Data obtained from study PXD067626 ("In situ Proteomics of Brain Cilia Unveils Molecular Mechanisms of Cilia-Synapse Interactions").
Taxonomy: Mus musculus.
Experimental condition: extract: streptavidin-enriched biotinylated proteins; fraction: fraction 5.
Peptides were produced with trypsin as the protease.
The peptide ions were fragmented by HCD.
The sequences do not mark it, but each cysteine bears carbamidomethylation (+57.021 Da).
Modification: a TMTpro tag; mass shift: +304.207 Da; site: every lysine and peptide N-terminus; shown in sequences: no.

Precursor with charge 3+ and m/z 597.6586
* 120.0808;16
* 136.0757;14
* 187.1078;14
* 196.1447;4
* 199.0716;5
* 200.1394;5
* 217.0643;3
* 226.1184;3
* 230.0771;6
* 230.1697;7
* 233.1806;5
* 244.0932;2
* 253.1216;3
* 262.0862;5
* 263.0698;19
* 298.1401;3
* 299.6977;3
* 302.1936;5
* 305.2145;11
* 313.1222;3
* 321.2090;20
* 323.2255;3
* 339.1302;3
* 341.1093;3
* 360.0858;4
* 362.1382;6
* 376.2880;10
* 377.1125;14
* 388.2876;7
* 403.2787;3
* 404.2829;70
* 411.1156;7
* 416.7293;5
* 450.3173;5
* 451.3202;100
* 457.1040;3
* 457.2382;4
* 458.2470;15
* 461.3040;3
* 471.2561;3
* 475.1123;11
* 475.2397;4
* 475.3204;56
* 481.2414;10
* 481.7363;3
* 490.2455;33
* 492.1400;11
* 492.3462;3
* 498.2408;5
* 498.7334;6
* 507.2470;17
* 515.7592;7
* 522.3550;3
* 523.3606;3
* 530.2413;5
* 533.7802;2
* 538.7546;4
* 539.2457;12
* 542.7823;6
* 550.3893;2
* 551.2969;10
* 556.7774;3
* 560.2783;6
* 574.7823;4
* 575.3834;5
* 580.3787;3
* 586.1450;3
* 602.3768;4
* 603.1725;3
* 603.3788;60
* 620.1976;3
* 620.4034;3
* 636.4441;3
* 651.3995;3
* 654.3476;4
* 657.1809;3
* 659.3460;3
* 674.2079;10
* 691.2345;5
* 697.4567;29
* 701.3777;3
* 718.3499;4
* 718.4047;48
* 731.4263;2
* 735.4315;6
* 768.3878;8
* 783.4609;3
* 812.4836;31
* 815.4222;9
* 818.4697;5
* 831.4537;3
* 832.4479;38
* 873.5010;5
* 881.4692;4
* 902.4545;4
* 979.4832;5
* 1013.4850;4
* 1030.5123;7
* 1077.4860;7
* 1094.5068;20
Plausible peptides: {"VAQDNM[+15.9949]DVFK": 0.99}
Modified residues: oxidation on M6; Formula: C66[13C]14H129N15[15N]4O24S; Calculated monoisotopic mass: 1789.9530 Da; Precursor error: +0.6 ppm; Backbone bonds with an ion: 9 of 9; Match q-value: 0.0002; Species: Mus musculus; Measured neutral mass: 1789.954 Da; Order not shown by the fragments: none
Peak assignments:
| m/z | ion |
|---|---|
| 451.3202 | y1+ |
| 404.2829 | b1+ |
| 603.3788 | b3+ |
| 475.3204 | b2+ |
| 718.4047 | b4+ |
| 832.4479 | b5+ |
| 812.4836 | y4+ |
| 697.4567 | y3+ |
| 1094.5068 | b7+ |
| 263.0698 | M[+15.9949]D internal |
| 120.0808 | imm(F) |
| 377.1125 | DNM[+15.9949] internal |
| 305.2145 | intact tag |
| 492.1400 | DNM[+15.9949]D internal |
| 376.2880 | a1+ |
| 815.4222 | b5-NH3+ |
| 1030.5123 | b7-CH4SO+ |
| 1077.4860 | b7-NH3+ |
| 230.0771 | DN internal |
| 362.1382 | M[+15.9949]DV internal |
| 575.3834 | a3+ |
| 979.4832 | b6+ |
| 262.0862 | NM[+15.9949] internal |
| 580.3787 | y2-H2O+ |
| 299.6977 | y2++ |
| 471.2561 | y5-H2O++ |
| 701.3777 | b4-NH3+ |
| 244.0932 | QD internal |